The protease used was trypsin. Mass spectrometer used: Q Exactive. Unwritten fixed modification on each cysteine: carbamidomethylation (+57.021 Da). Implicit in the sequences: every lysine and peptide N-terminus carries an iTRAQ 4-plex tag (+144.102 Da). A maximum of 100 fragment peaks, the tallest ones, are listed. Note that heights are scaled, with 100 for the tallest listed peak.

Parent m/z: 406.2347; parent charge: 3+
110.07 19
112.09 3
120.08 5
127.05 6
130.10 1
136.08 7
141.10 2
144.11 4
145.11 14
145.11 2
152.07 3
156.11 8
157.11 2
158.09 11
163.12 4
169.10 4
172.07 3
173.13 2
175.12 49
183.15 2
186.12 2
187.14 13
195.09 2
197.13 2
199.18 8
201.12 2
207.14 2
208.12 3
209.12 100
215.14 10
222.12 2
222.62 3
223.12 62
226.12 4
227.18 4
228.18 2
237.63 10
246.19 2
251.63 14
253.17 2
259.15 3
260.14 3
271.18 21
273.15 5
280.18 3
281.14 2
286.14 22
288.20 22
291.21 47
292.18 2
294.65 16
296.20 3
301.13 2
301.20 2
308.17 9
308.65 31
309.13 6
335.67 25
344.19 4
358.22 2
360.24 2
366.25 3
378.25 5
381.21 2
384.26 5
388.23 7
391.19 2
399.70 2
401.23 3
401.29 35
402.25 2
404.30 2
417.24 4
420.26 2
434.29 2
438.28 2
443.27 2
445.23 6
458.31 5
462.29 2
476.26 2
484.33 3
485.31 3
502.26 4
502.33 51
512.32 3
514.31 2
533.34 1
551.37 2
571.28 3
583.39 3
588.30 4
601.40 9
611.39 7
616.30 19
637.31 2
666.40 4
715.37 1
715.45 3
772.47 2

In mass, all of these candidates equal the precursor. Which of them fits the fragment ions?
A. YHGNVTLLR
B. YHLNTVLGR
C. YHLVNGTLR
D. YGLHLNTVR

Choice A (YHGNVTLLR).

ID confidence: near certain
Marked peaks:
110.07 immonium H
112.09 immonium R-NH3
136.08 immonium Y
145.11 tag ion
157.11 y1-H2O
158.09 y1-NH3
172.07 internal-GN
173.13 internal-VT-CO
175.12 y1
187.14 internal-TL-CO
195.09 internal-HG
197.13 internal-TL-H2O
199.18 internal-LL-CO
201.12 internal-VT
215.14 internal-TL
223.12 b2++
227.18 internal-LL
251.63 b3++
271.18 y2-NH3
280.18 a1
288.20 y2
308.17 b1
308.65 b4++
309.13 internal-HGN
384.26 y3-NH3
399.70 b6-H2O++
401.29 y3
417.24 a2
445.23 b2
484.33 y4-H2O
485.31 y4-NH3
502.26 b3
502.33 y4
583.39 y5-H2O
588.30 a4
601.40 y5
616.30 b4
715.37 b5
715.45 y6
772.47 y7